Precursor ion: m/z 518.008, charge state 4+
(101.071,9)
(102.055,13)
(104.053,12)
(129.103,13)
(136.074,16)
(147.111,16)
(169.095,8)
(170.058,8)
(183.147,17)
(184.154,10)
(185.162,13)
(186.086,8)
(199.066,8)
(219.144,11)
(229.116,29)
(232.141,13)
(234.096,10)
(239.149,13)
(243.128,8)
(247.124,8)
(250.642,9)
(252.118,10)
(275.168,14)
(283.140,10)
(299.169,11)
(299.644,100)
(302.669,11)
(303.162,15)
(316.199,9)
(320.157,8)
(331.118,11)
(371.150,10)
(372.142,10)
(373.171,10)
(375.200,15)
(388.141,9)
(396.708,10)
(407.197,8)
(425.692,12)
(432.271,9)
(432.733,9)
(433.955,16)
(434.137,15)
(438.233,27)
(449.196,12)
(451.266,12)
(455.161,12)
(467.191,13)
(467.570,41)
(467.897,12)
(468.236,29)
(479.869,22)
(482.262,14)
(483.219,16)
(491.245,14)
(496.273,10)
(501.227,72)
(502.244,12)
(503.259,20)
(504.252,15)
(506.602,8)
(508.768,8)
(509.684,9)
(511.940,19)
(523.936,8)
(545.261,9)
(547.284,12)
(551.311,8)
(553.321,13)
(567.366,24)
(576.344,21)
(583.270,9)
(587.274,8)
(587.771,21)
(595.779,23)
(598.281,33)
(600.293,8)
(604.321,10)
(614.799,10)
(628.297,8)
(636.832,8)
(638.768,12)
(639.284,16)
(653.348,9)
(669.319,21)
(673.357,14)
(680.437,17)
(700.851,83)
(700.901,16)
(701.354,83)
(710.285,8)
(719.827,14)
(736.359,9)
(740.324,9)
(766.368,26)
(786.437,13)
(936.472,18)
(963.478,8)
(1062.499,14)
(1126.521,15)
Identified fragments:
y1: 147.111
y2: 275.168
y3: 438.233
y4: 551.311
y8: 1062.499
y9^2+: 595.779
y11^2+: 700.851
y11^3+: 467.570
y12^2+: 736.359
y12^3+: 491.245
b3: 299.169
b5: 501.227
b6: 598.281
b7: 669.319
b8: 766.368
y1-H2O: 129.103
y9-NH3^2+: 587.274
b5-H2O: 483.219
b12-NH3^2+: 628.297
int. GQSD: 388.141
int. PLQHQ: 604.321
immonium Q: 101.071
immonium M: 104.053
immonium Y: 136.074
y11^2+ M+1: 701.354
Call: LGQSDPAPLQHQMDIYQK
ID confidence: 99%
PTMs: none; Molecular formula: C90H141N25O29S; Calculated monoisotopic mass: 2068.0048 Da; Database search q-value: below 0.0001; Neutral mass: 2068.003 Da; Order not fixed by the main ion series: L1-Q3, S4-D5, H11-D14

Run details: The sample originates from Homo sapiens. Proteomic effects of CRISPR/Cas9-mediated POR knockdown in the human hepatic cell line HepaRG were studied. Two independent POR knockdown lines were compared with a vector control line using label-free LC-MS/MS, with three biological replicates each. The sample: strain: HepaRG; material: differentiated HepaRG cells; genotype: vector control. Proteins were subjected to digestion with trypsin. Tandem mass spectra were obtained on 6550 iFunnel Q-TOF LC/MS.